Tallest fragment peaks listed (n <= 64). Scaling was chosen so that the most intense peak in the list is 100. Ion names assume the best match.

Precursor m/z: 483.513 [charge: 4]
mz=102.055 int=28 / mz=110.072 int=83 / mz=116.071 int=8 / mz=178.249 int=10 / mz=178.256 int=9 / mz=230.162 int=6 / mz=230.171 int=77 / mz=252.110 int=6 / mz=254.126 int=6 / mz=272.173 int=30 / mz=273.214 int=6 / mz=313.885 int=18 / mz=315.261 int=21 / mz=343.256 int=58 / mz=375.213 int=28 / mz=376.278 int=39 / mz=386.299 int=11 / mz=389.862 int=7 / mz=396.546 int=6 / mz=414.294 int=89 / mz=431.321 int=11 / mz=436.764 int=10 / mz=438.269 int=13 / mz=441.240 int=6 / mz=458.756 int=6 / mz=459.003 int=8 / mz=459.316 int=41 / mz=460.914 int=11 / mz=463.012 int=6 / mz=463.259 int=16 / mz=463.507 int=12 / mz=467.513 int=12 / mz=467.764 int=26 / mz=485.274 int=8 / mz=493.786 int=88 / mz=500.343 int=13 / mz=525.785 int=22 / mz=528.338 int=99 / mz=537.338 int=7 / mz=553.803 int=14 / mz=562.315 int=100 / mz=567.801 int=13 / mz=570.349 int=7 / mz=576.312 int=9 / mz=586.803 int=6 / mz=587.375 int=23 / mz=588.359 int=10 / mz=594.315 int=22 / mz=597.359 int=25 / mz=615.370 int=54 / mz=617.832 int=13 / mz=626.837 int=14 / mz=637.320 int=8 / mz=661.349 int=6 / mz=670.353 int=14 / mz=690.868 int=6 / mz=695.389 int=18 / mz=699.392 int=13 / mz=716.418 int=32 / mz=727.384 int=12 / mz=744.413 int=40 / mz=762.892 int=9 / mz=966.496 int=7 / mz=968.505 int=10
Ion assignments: y1 (376.278), y6^2 (525.785), y7^2 (594.315), y7^3 (396.546), b1 (343.256), b2 (414.294), b3 (528.338), b4 (615.370), b5 (744.413), b6^2 (441.240), b8^2 (576.312), y2-CH4SO (459.316), y3-CH4SO (588.359), y6-CH4SO^2 (493.786), y7-CH4SO^2 (562.315), b4-H2O (597.359), b5-NH3 (727.384), b8-NH3^2 (567.801), a1 (315.261), a2 (386.299), a3 (500.343), a4 (587.375), a5 (716.418), parent-CH4SO^4 (467.513), internal HN (252.110), immonium E (102.055), immonium H (110.072), tag ion (230.171), parent-CH4SO^4 13C (467.764)
Call: [TMT6plex]-LANSEHNRQEM[Oxidation]K[TMT6plex]
ID confidence: 0.99
Calculated monoisotopic mass: 1930.0096 Da
Backbone bonds with an ion: 8 of 11
Source protein: Radical SAM domain protein (Dhaf_4182, B8FTU8)
Location: 21-32
Neutral mass: 1930.023 Da

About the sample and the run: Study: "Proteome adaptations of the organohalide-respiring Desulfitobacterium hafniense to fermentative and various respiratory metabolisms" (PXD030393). Sample species: Desulfitobacterium hafniense DCB-2. The sample: strain: DCB-2; material: cells; extract: OFF-Gel peptide fraction; fraction: 09. The digesting enzyme was trypsin. Spectra were acquired by HCD fragmentation; the instrument was Orbitrap Fusion Lumos.